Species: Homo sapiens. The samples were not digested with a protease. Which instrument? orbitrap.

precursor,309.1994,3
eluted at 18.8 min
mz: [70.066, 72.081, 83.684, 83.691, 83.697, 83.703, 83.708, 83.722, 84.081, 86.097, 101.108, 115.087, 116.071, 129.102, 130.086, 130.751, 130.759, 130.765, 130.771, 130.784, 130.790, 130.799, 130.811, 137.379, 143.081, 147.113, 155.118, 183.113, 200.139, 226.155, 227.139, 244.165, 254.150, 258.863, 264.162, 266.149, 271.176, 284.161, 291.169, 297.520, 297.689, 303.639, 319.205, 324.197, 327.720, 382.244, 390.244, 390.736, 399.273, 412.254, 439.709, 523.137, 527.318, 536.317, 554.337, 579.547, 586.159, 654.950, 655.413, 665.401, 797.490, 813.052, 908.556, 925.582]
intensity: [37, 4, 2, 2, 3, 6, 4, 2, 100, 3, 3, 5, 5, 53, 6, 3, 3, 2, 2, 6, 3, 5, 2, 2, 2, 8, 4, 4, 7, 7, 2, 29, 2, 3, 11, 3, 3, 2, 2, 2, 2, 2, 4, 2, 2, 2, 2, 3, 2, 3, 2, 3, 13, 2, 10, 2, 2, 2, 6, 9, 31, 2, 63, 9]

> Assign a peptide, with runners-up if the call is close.
KAAKPSVPK, probability 99%

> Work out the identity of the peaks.
immonium P 70.066, immonium V 72.081, immonium K-NH3 84.081, a1 101.108, y1-H2O 129.102, y1-NH3 130.086, y1 147.113, b2-NH3 183.113, b2 200.139, y2-H2O 226.155, y2-NH3 227.139, y2 244.165, b3-NH3 254.150, y5++ 264.162, int(PSV-H2O) 266.149, b3 271.176, int(PSV) 284.161, y6-H2O++ 319.205, b4-NH3 382.244, b8++ 390.244, y8-NH3++ 390.736, b4 399.273, y4-H2O 412.254, y5 527.318, y6 655.413, b7-NH3 665.401, y8 797.490, parent 925.582

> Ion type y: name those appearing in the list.
y1, y2, y5, y6 and y8.

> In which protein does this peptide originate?
Histone H1.10 (H1-10, Q92522), residues 199 to 207.

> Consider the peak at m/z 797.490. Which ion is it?
For m/z 797.490, the assignment is y8: the last 8 residues (AAKPSVPK), charge 1+.

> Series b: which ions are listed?
b2, b3, b4 and b8.